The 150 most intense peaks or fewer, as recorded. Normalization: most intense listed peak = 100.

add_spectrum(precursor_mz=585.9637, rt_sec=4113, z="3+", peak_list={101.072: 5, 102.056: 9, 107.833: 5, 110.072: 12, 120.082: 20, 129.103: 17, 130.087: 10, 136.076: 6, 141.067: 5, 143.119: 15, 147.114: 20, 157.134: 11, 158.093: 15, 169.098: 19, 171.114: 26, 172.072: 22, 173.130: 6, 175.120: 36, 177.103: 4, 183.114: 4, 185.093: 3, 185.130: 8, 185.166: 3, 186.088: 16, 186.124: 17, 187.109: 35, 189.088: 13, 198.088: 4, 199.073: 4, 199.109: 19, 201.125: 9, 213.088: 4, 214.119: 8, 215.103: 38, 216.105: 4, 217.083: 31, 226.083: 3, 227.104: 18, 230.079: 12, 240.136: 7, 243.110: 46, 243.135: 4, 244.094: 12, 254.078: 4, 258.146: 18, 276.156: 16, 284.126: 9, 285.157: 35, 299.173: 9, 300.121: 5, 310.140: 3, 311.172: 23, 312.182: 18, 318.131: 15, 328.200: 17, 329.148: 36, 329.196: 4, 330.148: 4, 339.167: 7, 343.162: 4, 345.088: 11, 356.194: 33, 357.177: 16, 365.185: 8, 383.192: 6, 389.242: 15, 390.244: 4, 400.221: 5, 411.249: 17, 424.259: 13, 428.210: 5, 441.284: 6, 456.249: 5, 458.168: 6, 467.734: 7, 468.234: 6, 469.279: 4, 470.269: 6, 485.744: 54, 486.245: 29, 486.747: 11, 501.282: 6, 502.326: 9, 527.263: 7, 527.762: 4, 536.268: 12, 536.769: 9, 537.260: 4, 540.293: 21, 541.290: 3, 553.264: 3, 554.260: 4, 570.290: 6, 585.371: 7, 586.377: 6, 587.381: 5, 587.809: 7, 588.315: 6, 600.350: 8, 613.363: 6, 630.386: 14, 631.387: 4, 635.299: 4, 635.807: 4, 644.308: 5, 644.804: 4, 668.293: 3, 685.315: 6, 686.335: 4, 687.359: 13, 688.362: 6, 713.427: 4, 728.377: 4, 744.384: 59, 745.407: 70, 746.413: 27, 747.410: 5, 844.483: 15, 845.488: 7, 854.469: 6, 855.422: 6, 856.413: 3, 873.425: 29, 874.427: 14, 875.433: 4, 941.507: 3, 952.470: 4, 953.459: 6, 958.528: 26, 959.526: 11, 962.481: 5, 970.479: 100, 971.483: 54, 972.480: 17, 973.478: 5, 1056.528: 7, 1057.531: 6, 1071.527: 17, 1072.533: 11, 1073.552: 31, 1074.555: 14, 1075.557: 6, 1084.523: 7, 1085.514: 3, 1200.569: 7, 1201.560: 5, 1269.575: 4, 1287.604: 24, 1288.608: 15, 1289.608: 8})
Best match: IGNAISETPEGFEVHR
Match confidence: very high, 99%
Mods: none
Mass error: +6.0 ppm
Backbone bonds with an ion: 14 of 15
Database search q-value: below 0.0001
Source protein: 2-oxoglutarate dehydrogenase, mitochondrial (KGD1, A0A1D8PJ26)
Organism: Candida albicans
Order taken from the database: I1-G2
Peak labels: 102.056 imm. E; 110.072 imm. H; 120.082 imm. F; 143.119 a2; 158.093 y1-NH3; 171.114 b2; 175.120 y1; 243.110 internal GNA; 284.126 internal PEG; 285.157 b3; 299.173 internal NAI; 300.121 internal SET-H2O; 312.182 y2; 318.131 internal SET; 328.200 a4; 339.167 b4-NH3; 356.194 b4; 411.249 y3; 428.210 y7-H2O++; 441.284 a5; 469.279 b5; 485.744 y8++; 486.245 y8++ iso1; 486.747 y8++ iso2; 527.263 y9-H2O++; 527.762 y9-H2O++ iso1; 536.268 y9++; 536.769 y9++ iso1; 540.293 y4; 635.299 y11-H2O++; 644.308 y11++; 644.804 y11++ iso1; 687.359 y5; 688.362 y5 iso1; 744.384 y6; 855.422 y7-H2O; 873.425 y7; 874.427 y7 iso1; 875.433 y7 iso2; 952.470 y8-H2O; 953.459 y8-NH3; 970.479 y8; 971.483 y8 iso1; 972.480 y8 iso2; 973.478 y8 iso3; 1071.527 y9; 1072.533 y9 iso1; 1200.569 y10; 1287.604 y11; 1288.608 y11 iso1; 1289.608 y11 iso2
Likely interfering peptide: VDNVDQLIEK (2+, m/z 586.81): 147.114 y1; 215.103 b2; 276.156 y2; 329.148 b3; 389.242 y3; 502.326 y4; 630.386 y5; 844.483 y7; 958.528 y8; 1073.552 y9

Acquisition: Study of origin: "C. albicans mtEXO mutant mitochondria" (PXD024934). Sample: Candida albicans. The sample: material: isolated mitochondria; extract: FASP trypsin digest. The peptides come from proteins digested with trypsin. Recorded with HCD fragmentation (instrument: LTQ Orbitrap Elite).